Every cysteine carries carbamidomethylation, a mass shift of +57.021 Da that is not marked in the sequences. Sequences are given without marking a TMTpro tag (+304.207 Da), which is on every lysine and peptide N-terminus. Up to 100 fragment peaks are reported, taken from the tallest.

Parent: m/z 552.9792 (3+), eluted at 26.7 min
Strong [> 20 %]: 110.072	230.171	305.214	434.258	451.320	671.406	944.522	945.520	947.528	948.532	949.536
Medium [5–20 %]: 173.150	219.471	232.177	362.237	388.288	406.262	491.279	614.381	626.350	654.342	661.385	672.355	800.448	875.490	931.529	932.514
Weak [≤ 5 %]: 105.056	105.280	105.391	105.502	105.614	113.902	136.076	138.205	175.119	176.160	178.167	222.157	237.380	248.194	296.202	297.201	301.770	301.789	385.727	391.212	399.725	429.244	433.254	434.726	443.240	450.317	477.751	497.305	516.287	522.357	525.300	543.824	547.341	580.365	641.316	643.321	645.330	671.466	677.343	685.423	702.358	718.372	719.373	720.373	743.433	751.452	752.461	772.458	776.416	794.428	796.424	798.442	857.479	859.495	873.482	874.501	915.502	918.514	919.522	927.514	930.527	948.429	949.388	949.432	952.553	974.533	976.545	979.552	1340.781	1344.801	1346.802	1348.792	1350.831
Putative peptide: EINHSSYAK
Match probability: 99%
PTMs: only the fixed ones
Elemental formula: C61[13C]14H119N15[15N]4O22
Theoretical neutral mass: 1655.9128 Da
Matched intensity: 21%
Backbone bonds with an ion: 8 of 8
Measured neutral mass: 1655.916 Da
Order taken from the database: none
Peak labels: imm H at 110.072, imm Y at 136.076, whole tag at 305.214, b4-17^2+ at 391.212, b4^2+ at 399.725, a1 at 406.262, b1 at 434.258, b5-17^2+ at 434.726, b5^2+ at 443.240, y1 at 451.320, b6-18^2+ at 477.751, y2 at 522.357, b2 at 547.341, b3 at 661.385, y3 at 685.423, y4 at 772.458, b4 at 798.442

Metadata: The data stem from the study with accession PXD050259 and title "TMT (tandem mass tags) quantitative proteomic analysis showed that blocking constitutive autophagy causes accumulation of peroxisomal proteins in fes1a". The sample comes from Arabidopsis thaliana. Conditions of this sample: material: seedlings; medium: MS solid medium. enzyme=trypsin. Fragmentation by HCD; spectra measured on Q Exactive HF.